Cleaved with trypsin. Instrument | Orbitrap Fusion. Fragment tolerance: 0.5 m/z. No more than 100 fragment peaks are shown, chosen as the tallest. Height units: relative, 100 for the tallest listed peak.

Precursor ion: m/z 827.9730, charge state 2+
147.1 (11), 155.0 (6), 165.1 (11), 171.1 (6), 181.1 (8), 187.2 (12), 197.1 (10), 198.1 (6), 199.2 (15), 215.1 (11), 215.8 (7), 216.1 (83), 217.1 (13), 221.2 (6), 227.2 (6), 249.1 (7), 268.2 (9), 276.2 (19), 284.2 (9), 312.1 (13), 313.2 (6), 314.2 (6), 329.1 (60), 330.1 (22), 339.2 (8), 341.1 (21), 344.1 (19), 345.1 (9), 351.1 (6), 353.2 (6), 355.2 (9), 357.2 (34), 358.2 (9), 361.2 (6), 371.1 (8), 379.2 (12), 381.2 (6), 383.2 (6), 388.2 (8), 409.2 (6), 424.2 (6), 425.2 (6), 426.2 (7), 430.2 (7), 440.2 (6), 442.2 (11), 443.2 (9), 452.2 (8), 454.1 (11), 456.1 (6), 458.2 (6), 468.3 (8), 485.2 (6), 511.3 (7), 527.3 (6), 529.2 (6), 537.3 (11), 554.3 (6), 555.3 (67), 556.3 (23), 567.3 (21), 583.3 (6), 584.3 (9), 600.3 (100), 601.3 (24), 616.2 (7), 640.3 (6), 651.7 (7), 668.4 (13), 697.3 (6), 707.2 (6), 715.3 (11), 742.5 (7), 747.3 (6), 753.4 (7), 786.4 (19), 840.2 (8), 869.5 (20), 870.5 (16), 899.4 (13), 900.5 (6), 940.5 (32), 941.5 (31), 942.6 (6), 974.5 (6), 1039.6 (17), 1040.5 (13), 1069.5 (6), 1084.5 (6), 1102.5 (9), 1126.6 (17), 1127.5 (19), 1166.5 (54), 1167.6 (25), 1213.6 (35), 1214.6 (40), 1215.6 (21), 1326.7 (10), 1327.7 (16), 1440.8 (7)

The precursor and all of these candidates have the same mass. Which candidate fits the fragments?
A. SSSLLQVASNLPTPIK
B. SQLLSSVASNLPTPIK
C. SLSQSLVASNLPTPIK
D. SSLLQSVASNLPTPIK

B, peptide SQLLSSVASNLPTPIK.

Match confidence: near certain, 99%
Ion assignments:
| m/z | ion |
|---|---|
| 147.1 | y1 |
| 357.2 | y3 |
| 458.2 | y4 |
| 555.3 | y5 |
| 668.4 | y6 |
| 869.5 | y8 |
| 940.5 | y9 |
| 1039.6 | y10 |
| 1126.6 | y11 |
| 1213.6 | y12 |
| 1326.7 | y13 |
| 216.1 | b2 |
| 329.1 | b3 |
| 442.2 | b4 |
| 529.2 | b5 |
| 616.2 | b6 |
| 715.3 | b7 |
| 786.4 | b8 |
| 339.2 | y3-H2O |
| 440.2 | y4-H2O |
| 537.3 | y5-H2O |
| 199.2 | b2-NH3 |
| 312.1 | b3-NH3 |
| 424.2 | b4-H2O |
| 511.3 | b5-H2O |
| 697.3 | b7-H2O |
| 358.2 | y3 13C |
| 556.3 | y5 13C |
| 1040.5 | y10 13C |